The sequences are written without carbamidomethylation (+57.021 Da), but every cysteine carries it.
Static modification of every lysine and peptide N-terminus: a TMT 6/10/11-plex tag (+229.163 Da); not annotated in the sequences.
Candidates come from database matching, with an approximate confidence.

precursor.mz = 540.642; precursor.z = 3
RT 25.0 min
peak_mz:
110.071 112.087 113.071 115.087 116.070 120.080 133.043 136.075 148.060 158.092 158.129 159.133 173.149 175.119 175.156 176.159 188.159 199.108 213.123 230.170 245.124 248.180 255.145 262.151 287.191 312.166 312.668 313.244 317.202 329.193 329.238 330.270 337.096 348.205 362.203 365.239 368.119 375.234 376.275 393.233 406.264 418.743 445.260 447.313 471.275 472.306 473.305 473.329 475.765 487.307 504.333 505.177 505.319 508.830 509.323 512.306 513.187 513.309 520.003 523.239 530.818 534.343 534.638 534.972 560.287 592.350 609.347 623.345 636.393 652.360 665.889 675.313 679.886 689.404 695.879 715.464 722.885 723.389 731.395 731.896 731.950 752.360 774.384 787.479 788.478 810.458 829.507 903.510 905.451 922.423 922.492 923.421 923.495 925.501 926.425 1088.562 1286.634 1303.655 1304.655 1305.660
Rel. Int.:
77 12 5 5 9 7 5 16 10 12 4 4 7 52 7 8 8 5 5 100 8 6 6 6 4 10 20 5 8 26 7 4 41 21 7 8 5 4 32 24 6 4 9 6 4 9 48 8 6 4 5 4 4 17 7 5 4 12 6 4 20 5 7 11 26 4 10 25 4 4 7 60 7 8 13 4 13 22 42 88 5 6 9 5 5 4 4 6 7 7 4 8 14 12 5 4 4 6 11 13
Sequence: SQDDVNKISR [near certain]
Modifications: only the fixed ones; Theoretical neutral mass: 1618.9044 Da; Protein match: Collagen alpha-1(XIV) chain (Col14a1, Q80X19); Residues: 1147-1156; Species: Mus musculus; Observed mass: 1618.904 Da
Peaks accounted for: 230.17 intact tag; 675.31 b4; 175.12 y1; 473.31 y6^2; 560.29 b3; 623.35 b7^2; 530.82 y7^2; 112.09 R-NH3 immonium; 158.09 y1-NH3; 534.97 prec-H2O^3 13C; 445.26 b2; 774.38 b5; 317.20 b1; 245.12 y2-NH3; 679.89 b8^2; 534.64 prec-H2O^3; 262.15 y2; 829.51 y5-NH3; 810.46 prec^2; 652.36 y9^2; 715.46 y4-NH3; 375.23 y3

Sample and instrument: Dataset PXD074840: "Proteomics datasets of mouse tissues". Organism of origin: Mus musculus. Sample conditions: strain: C57BL/6N; sex: male and female mixed in TMT set. Protease for the digest: trypsin. Instrument: Orbitrap Exploris 240, HCD.